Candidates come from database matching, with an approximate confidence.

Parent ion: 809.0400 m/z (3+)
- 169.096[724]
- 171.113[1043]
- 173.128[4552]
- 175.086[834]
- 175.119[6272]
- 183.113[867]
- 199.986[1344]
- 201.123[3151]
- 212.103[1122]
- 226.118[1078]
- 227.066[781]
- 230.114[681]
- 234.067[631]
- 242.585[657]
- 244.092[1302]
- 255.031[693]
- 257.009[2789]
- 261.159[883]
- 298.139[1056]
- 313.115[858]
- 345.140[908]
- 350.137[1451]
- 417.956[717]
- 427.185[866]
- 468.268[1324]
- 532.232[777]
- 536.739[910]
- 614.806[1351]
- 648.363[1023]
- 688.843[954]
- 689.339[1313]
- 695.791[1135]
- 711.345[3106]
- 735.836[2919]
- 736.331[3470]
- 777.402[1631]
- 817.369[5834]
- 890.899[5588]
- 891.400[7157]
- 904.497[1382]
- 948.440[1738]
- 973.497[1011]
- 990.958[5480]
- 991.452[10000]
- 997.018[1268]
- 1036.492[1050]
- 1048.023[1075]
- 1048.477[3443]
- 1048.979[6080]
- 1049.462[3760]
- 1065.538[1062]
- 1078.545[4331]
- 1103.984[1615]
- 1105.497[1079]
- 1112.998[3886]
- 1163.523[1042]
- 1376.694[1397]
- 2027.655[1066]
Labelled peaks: 175.12 y1+ +R | 648.36 y5+ | 777.40 y6+ +E | 735.84 y12++ | 817.37 y13++ +Y | 890.90 y14++ +F | 990.96 y16++ +SL | 1048.48 y17++ +D | 1113.00 y18++ +Q(deam) | 1163.52 y19++ +T | 201.12 b2+ +VT | 532.23 b5+ +Q(deam)DS | 468.27 y4-NH3+ | 1036.49 y8-NH3+ | 1103.98 y18-H2O++ | 183.11 b2-H2O+ | 427.19 b4-H2O+ | 173.13 a2+ | 244.09 int NE | 261.16 int LF | 736.33 y12++ M+1 | 891.40 y14++ M+1 | 991.45 y16++ M+1 | 1048.98 y17++ M+1
Proposed peptide: VTQ(deam)DSLFYSSNEFEEYPGRR (strong, 95%)
Monoisotopic mass: 2424.0870 Da | Error: +4.6 ppm | Bonds covered: 11 of 19 | Taxon: Homo sapiens | Measured neutral mass: 2424.098 Da

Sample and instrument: Taxon: Homo sapiens. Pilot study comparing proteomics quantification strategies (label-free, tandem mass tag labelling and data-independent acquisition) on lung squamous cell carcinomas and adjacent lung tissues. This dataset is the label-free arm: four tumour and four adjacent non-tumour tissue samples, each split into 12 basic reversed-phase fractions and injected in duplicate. Recorded for this sample: material: lung tissue; clinical group: lung squamous cell carcinoma tumor; method: label-free LC-MS/MS, Q Exactive, basic reversed-phase fractionation; fraction: bRPLC fraction 02. Digestion of the proteins employed trypsin. Acquired with HCD fragmentation.